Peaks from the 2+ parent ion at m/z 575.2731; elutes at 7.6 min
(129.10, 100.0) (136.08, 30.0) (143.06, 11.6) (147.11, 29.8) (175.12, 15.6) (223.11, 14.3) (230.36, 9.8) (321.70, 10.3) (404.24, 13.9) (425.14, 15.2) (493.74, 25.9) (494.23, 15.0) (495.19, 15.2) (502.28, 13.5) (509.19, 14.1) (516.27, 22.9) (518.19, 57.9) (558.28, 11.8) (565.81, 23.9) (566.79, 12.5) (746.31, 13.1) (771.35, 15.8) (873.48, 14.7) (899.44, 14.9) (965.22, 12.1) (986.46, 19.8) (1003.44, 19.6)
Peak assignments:
- y1 +K, 147.11
- y3 +WA, 404.24
- y6 +DHD, 771.35
- y7 +K, 899.44
- y8 +S, 986.46
- y8(2+), 493.74
- b4, 494.23
- b6 +HD, 746.31
- b8 +WA, 1003.44
- y1-18, 129.10
- a2, 223.11
- Imm-Y, 136.08
Call: YSKDHDWAK 0.99
Molecular formula: C52H72N14O16
Error: +5.7 ppm
Cleavages seen: 6 of 8
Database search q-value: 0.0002
Protein match: Glycine cleavage system H protein (gcvH, A0A8S0VYB5)
Observed mass: 1148.532 Da
Order taken from the database: H5-D6, W7-A8

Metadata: The biological material was derived from Acididesulfobacillus acetoxydans. Recorded for this sample: strain: DSM 29876; material: cells; medium: anoxic basal medium with glycerol and yeast extract; time: mid-exponential phase; treatment: sulfate as electron acceptor (20 mM sulfate). Protein cleavage by trypsin. Instrument: Orbitrap Exploris 480 (fragmentation by HCD).